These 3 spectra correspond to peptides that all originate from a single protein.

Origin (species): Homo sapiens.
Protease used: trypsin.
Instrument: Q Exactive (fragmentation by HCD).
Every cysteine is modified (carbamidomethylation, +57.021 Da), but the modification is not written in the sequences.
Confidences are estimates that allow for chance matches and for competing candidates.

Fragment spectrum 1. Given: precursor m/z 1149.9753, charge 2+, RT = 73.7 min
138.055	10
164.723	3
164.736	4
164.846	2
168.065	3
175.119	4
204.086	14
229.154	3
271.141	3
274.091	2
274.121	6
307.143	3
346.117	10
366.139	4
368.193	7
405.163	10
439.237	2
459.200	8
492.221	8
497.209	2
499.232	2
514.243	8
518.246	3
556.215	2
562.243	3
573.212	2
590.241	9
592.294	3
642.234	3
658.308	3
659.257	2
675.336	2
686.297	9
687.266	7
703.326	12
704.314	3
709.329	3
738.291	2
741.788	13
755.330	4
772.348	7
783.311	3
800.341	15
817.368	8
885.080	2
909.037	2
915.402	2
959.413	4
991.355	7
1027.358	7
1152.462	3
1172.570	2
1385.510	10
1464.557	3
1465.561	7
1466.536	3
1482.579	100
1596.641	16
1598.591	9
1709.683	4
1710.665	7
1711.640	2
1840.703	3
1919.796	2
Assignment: GQCLMLNPPNFCEMDGQCK
How sure: confident
Explained peaks: 274.121 [CL internal] | 307.143 [y2] | 346.117 [b3] | 405.163 [CLM internal] | 459.200 [b4] | 492.221 [y4] | 518.246 [CLML internal] | 562.243 [a5] | 573.212 [b5-17] | 590.241 [b5] | 686.297 [b6-17] | 703.326 [b6] | 738.291 [y6] | 741.788 [y12^2] | 800.341 [b7-17] | 817.368 [b7] | 1027.358 [y8] | 1385.510 [y11] | 1464.557 [y12-18] | 1465.561 [y12-17] | 1482.579 [y12] | 1596.641 [y13] | 1709.683 [y14]

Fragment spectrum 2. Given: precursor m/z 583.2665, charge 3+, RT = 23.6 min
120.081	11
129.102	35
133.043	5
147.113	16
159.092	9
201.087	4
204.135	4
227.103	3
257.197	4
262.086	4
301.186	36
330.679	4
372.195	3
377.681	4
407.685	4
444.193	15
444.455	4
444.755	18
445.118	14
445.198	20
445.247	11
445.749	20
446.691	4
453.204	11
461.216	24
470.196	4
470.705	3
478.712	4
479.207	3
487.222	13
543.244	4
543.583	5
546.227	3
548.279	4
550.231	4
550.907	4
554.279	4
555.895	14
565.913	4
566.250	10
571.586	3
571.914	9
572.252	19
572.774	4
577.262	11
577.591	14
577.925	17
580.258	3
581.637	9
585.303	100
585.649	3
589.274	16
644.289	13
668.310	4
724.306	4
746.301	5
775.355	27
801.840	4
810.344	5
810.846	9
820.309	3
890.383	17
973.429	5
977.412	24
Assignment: KKPECQSDWQCPGK
How sure: confident
Explained peaks: 129.102 [b2^2] | 133.043 [immonium C(cam)] | 147.113 [y1] | 159.092 [immonium W] | 204.135 [y2] | 227.103 [PE internal] | 257.197 [b2] | 301.186 [y3] | 377.681 [b6-17^2] | 444.193 [y4-17] | 461.216 [y4] | 478.712 [b8-17^2] | 487.222 [b8^2] | 572.252 [y5-17] | 577.262 [prec-18^3] | 577.591 [prec-17^3] | 577.925 [prec-17^3 M+1] | 580.258 [b9^2] | 589.274 [y5] | 644.289 [b10^2] | 724.306 [b11^2] | 746.301 [y12^2] | 775.355 [y6] | 801.840 [y13-17^2] | 810.344 [y13^2] | 890.383 [y7] | 973.429 [b8] | 977.412 [y8]

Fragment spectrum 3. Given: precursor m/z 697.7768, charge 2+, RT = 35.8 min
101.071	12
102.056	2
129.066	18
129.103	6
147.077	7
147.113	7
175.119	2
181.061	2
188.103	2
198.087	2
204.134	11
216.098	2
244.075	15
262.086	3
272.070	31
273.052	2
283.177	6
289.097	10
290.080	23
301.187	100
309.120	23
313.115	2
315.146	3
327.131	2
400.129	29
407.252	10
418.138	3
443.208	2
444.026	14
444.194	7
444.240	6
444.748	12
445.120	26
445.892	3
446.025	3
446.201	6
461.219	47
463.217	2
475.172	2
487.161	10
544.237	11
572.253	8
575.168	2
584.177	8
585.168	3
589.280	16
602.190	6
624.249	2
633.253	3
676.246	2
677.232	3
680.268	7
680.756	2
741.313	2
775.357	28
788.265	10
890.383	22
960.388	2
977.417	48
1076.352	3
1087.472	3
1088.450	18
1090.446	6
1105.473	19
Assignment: ECQSDWQCPGK
How sure: confident
Explained peaks: 101.071 [immonium Q] | 102.056 [a1] | 129.103 [y1-18] | 147.113 [y1] | 188.103 [QS-28 internal] | 198.087 [QS-18 internal] | 204.134 [y2] | 216.098 [QS internal] | 262.086 [a2] | 272.070 [b2-18] | 283.177 [y3-18] | 289.097 [CQ internal] | 290.080 [b2] | 301.187 [y3] | 315.146 [WQ internal] | 400.129 [b3-18] | 418.138 [b3] | 443.208 [y4-18] | 444.194 [y4-17] | 461.219 [y4] | 487.161 [b4-18] | 544.237 [y9-18^2] | 572.253 [y5-17] | 589.280 [y5] | 602.190 [b5-18] | 624.249 [y10-18^2] | 633.253 [y10^2] | 775.357 [y6] | 788.265 [b6-18] | 890.383 [y7] | 960.388 [y8-17] | 977.417 [y8] | 1076.352 [b8-18] | 1087.472 [y9-18] | 1088.450 [y9-17] | 1105.473 [y9]

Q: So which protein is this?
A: Antileukoproteinase (SLPI, P03973).

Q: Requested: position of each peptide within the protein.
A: KKPECQSDWQCPGK (47-60), ECQSDWQCPGK (50-60), GQCLMLNPPNFCEMDGQCK (94-112).

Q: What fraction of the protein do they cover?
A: The sequence coverage is 33 of 132 residues, equal to 25%.